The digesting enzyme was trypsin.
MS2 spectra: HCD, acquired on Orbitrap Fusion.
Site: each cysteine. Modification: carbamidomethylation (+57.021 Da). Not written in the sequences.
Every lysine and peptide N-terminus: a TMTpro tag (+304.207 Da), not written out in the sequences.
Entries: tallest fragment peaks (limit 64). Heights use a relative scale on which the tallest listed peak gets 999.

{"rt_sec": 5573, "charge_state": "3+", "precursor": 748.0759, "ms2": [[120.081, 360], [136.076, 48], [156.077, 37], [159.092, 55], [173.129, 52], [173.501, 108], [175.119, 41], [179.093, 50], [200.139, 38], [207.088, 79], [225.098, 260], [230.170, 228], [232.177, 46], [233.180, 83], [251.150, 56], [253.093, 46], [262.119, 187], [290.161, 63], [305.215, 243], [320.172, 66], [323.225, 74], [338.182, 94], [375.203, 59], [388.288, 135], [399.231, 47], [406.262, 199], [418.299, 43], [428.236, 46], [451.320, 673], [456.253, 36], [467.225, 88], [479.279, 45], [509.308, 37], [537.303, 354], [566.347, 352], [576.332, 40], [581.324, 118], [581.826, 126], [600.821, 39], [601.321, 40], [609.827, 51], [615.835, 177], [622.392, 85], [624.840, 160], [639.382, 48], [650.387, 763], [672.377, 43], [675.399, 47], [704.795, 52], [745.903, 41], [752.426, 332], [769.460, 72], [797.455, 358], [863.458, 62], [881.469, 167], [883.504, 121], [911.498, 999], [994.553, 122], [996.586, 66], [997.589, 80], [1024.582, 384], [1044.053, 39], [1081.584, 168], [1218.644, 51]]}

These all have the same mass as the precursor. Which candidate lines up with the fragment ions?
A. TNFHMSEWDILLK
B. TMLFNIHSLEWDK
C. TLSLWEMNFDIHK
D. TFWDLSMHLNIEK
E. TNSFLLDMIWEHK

B fits best.

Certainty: high, 99%
Peaks accounted for: immonium F = 120.081; immonium W = 159.092; internal HS-H2O = 207.088; internal HS = 225.098; internal IH = 251.150; internal FN = 262.119; whole tag = 305.215; internal IHS-H2O = 320.172; internal IHS = 338.182; internal LFN = 375.203; b1 = 406.262; y1 = 451.320; internal HSLE = 467.225; a2 = 509.308; b2 = 537.303; y2 = 566.347; b7++ = 581.324; b7++ 13C = 581.826; y7-H2O++ = 600.821; y7-H2O++ 13C = 601.321; y7++ = 609.827; b8-H2O++ = 615.835; a3 = 622.392; b8++ = 624.840; b3 = 650.387; b9-H2O++ = 672.377; b10++ = 745.903; y3 = 752.426; a4 = 769.460; b4 = 797.455; y4-H2O = 863.458; y4 = 881.469; a5 = 883.504; b5 = 911.498; y5 = 994.553; a6 = 996.586; a6 13C = 997.589; b6 = 1024.582; y6 = 1081.584; y7 = 1218.644